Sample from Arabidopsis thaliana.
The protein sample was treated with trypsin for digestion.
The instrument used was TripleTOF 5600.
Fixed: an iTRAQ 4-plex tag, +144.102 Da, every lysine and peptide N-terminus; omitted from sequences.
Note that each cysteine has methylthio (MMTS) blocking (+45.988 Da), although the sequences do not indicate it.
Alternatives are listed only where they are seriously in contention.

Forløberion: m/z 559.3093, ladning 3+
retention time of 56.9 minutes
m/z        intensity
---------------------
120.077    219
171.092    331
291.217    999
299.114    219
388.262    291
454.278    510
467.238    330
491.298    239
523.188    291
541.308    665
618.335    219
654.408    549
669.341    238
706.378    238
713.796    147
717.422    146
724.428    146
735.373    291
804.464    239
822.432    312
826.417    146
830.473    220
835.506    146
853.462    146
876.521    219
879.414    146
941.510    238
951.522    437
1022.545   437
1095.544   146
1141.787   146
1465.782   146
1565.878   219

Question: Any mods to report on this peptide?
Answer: Nope.

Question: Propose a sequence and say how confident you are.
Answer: IGYGTVSEALSYK, very high

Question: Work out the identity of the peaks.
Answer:
291.217: y1
454.278: y2
541.308: y3
618.335: b5-H2O
822.432: b7
941.510: y7
1022.545: b9

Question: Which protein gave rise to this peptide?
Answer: L-arabinokinase (ARA1, O23461), residues 338 to 350; the same sequence is also encoded elsewhere (other genes: 3).

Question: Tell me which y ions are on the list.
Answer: y1, y2, y3 and y7.

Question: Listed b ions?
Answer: b7 and b9.